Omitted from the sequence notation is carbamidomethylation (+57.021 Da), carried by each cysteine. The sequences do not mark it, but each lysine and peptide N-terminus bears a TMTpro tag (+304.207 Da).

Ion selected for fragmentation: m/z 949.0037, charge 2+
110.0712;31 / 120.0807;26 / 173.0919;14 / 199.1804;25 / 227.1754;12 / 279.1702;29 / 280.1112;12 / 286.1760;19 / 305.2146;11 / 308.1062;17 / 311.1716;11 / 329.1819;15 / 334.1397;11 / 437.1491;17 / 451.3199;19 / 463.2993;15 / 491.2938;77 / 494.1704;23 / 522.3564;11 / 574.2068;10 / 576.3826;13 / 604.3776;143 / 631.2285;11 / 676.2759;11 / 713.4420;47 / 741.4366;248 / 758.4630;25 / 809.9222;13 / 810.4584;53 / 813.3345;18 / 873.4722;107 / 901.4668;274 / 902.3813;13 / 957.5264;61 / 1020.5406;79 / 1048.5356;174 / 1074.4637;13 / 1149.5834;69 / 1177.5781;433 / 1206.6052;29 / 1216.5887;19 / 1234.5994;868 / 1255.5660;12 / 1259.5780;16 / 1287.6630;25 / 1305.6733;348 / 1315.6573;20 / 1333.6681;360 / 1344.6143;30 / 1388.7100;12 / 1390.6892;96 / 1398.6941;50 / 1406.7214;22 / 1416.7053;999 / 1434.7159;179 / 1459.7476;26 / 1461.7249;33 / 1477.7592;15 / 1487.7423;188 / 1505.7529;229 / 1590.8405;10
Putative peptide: WIHCFEGVTAIIF
Est. probability: 99%
Modifications: only the fixed ones | Precursor error: -0.0 ppm | Bonds covered: 11 of 12 | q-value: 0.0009 | Peptide ends: one end was not made by the enzyme | Stretches of unproven order: I12-F13
Identified fragments:
| m/z | ion |
|---|---|
| 110.0712 | imm H |
| 120.0807 | imm F |
| 173.0919 | internal TA |
| 199.1804 | internal II-CO |
| 227.1754 | internal II |
| 279.1702 | y2 |
| 280.1112 | internal CF-CO |
| 286.1760 | internal TAI |
| 305.2146 | cleaved tag |
| 308.1062 | internal CF |
| 329.1819 | internal GVTA |
| 334.1397 | internal FEG |
| 437.1491 | internal CFE |
| 491.2938 | b1 |
| 494.1704 | internal CFEG |
| 574.2068 | internal HCFE |
| 576.3826 | a2 |
| 604.3776 | b2 |
| 713.4420 | a3 |
| 741.4366 | b3 |
| 809.9222 | b11++ |
| 873.4722 | a4 |
| 901.4668 | b4 |
| 1020.5406 | a5 |
| 1048.5356 | b5 |
| 1149.5834 | a6 |
| 1177.5781 | b6 |
| 1206.6052 | a7 |
| 1216.5887 | b7-H2O |
| 1234.5994 | b7 |
| 1305.6733 | a8 |
| 1315.6573 | b8-H2O |
| 1333.6681 | b8 |
| 1388.7100 | y12-H2O |
| 1406.7214 | y12 |
| 1416.7053 | b9-H2O |
| 1434.7159 | b9 |
| 1477.7592 | a10 |
| 1487.7423 | b10-H2O |
| 1505.7529 | b10 |

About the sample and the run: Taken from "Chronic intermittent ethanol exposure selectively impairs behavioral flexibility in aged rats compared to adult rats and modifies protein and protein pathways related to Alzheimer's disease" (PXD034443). Organism(s): Rattus norvegicus. Experimental condition: material: hippocampus; time: aged (70 weeks old at start); tmt mix: ethanol gavage and water gavage rats; fraction: 15. The protease used was trypsin. Acquisition instrument: Q Exactive HF.